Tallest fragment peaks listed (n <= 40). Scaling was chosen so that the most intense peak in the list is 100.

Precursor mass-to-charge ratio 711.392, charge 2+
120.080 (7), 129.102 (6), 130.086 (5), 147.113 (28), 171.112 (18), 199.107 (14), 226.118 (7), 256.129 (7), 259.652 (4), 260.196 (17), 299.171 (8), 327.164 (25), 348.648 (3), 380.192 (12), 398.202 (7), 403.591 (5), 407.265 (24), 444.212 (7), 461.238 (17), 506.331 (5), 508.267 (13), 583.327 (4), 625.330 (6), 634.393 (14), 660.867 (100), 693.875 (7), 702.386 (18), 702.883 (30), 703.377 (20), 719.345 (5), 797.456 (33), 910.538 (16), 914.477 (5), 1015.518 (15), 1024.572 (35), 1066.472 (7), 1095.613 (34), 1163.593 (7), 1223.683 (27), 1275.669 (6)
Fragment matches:
y1+	147.113
y2+	260.196
y3+	407.265
y4+	506.331
y5+	634.393
y6+	797.456
y7+	910.538
y8+	1024.572
y9+	1095.613
y11+	1223.683
y12++	660.867
b2+	199.107
b3+	256.129
b4+	327.164
b5+	398.202
b7+	625.330
b10+	1015.518
b12+	1275.669
y1-H2O+	129.102
y1-NH3+	130.086
b5-H2O+	380.192
a2+	171.112
a4+	299.171
prec-H2O++	702.386
prec-NH3++	702.883
int PGA	226.118
immonium F	120.080
Top candidate: TPGAANLYQVFIK
Estimated probability: 0.99
Other possibilities: none in contention
PTMs: none
Formula: C67H104N16O18
Backbone bonds with an ion: 12 of 12

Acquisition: Biological source: Homo sapiens. How were the ions fragmented? By HCD.